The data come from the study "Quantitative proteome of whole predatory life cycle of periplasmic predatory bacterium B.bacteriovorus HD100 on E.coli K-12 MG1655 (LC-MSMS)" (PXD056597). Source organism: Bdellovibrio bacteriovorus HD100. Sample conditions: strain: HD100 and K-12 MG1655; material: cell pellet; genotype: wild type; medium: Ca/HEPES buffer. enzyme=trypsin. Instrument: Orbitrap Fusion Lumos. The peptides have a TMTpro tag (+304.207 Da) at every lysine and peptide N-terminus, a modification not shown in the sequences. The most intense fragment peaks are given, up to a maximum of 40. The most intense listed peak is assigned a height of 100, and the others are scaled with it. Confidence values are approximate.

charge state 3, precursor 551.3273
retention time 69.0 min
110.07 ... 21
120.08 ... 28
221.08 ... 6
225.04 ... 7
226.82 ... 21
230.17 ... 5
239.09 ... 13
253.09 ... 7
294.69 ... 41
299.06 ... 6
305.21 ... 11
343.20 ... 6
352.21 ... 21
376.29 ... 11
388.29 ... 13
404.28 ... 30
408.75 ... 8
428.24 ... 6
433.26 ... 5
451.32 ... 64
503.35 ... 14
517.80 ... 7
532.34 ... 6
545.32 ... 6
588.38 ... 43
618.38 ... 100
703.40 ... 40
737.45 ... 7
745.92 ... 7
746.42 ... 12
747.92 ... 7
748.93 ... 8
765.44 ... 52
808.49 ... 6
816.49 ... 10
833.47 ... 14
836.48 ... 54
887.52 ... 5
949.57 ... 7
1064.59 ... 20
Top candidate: VVDFAIDHK (very high)
Modifications: only the fixed ones | Formula: C64[13C]14H124N14[15N]4O20 | Monoisotopic mass: 1650.9590 Da | Precursor error: +0.6 ppm | Intensity explained: 82% | Backbone bonds with an ion: 8 of 8 | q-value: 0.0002 | Protein: adenosine deaminase (add, Q6MHR4) | Organism: Bdellovibrio bacteriovorus | Measured neutral mass: 1650.960 Da | Stretches of unproven order: none
Matched peaks: 618.38 [b3+]; 451.32 [y1+]; 836.48 [b5+]; 765.44 [b4+]; 588.38 [y2+]; 294.69 [y2++]; 703.40 [y3+]; 404.28 [b1+]; 120.08 [imm(F)]; 110.07 [imm(H)]; 352.21 [y3++]; 1064.59 [b7+]; 503.35 [b2+]; 305.21 [whole tag]; 376.29 [a1+]; 816.49 [y4+]; 408.75 [y4++]; 949.57 [b6+]; 737.45 [a4+]; 253.09 [int(DH)]; 517.80 [y6++]; 343.20 [y3-H2O++]; 545.32 [precursor-H2O+++]; 808.49 [a5+]; 887.52 [y5+]